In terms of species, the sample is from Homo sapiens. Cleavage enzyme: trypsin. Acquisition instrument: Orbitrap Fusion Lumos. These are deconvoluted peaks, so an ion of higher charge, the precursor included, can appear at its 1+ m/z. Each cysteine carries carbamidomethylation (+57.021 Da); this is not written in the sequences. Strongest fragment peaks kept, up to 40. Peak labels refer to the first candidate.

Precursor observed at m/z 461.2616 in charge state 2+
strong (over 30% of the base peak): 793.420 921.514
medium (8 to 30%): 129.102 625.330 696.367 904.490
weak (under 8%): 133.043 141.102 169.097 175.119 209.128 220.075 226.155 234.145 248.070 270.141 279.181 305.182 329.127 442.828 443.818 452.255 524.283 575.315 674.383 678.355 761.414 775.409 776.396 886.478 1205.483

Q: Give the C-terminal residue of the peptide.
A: It is arginine (R).

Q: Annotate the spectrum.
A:
  175.119 y(1) +R
  524.283 y(4) +SYV
  625.330 y(5) +T
  696.367 y(6) +A
  793.420 y(7) +P
  226.155 b(2) +KP
  678.355 y(6)-H2O
  775.409 y(7)-H2O
  776.396 y(7)-NH3
  209.128 b(2)-NH3
  279.181 b(3)-H2O
  452.255 precursor-H2O^2
  921.514 precursor
  141.102 internal-PA-CO
  169.097 internal-PA

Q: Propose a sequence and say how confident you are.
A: KPATSYVR
Certainty: 0.99

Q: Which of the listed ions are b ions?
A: b2.

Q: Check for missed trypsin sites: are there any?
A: Missed sites: 0.